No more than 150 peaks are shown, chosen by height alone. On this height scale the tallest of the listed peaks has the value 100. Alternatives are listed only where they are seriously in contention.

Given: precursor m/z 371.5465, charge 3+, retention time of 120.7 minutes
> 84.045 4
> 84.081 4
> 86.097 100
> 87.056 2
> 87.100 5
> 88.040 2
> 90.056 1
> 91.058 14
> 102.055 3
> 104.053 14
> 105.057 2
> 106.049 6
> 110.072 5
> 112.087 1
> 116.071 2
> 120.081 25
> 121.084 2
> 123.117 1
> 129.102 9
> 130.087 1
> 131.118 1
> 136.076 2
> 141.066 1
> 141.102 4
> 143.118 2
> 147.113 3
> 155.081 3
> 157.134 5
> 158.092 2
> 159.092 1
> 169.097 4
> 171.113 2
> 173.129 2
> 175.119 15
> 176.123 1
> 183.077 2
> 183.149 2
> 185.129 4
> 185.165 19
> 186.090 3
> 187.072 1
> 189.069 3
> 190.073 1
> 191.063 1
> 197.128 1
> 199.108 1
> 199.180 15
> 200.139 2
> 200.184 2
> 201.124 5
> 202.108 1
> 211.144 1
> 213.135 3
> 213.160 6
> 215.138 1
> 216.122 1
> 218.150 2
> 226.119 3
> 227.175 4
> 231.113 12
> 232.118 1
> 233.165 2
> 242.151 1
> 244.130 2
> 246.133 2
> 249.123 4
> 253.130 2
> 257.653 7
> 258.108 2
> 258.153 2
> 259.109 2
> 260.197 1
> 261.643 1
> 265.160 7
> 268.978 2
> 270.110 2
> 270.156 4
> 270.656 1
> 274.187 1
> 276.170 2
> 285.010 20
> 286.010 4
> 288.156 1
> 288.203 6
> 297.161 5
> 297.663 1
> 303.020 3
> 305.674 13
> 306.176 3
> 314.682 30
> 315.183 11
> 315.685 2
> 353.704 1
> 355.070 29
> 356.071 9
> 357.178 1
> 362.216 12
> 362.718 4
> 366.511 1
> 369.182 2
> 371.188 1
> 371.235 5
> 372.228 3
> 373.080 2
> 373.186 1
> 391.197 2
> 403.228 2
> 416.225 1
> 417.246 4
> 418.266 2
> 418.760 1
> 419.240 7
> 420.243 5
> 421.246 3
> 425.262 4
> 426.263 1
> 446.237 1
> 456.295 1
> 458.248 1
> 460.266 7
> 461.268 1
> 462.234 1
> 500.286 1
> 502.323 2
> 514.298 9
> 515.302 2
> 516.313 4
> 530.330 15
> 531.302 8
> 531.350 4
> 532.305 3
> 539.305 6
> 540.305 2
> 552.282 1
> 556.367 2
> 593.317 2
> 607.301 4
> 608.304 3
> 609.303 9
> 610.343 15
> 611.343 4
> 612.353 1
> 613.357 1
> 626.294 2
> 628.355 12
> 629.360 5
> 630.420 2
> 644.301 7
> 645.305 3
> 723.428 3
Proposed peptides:
* EFIIANHIR (99%)
Molecular formula: C51H81N15O13; Calculated mass: 1111.6138 Da; Precursor mass error: +3.4 ppm; Share of listed intensity explained: 35%; Bonds covered: 7 of 8; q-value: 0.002
Peak identities: 86.097 is imm. L/I | 120.081 is imm. F | 610.343 is y5+ | 175.119 is y1+ | 305.674 is y5++ | 362.216 is y6++ | 539.305 is y4+ | 288.203 is y2+ | 297.161 is y5-NH3++ | 110.072 is imm. H | 87.100 is imm. L/I 13C | 84.045 is imm. E-H2O | 611.343 is y5+ 13C | 249.123 is a2+ | 425.262 is y3+ | 270.156 is y4++ | 362.718 is y6++ 13C | 723.428 is y6+ | 213.135 is y3++ | 102.055 is a1+ | 306.176 is y5++ 13C | 121.084 is imm. F 13C | 540.305 is y4+ 13C | 87.056 is imm. N | 593.317 is y5-NH3+ | 158.092 is y1-NH3+ | 297.663 is y5-NH3++ 13C | 176.123 is y1+ 13C | 112.087 is imm. R-NH3 | 261.643 is y4-NH3++ | 426.263 is y3+ 13C | 353.704 is y6-NH3++ | 418.760 is y7++ | 270.656 is y4++ 13C

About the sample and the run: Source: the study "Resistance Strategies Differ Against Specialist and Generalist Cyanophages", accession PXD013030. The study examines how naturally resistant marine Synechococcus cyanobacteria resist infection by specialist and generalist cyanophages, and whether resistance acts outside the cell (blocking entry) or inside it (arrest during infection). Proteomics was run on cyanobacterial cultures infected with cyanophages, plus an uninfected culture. Proteins were digested with trypsin. Acquisition details: instrument Q Exactive, fragmentation HCD.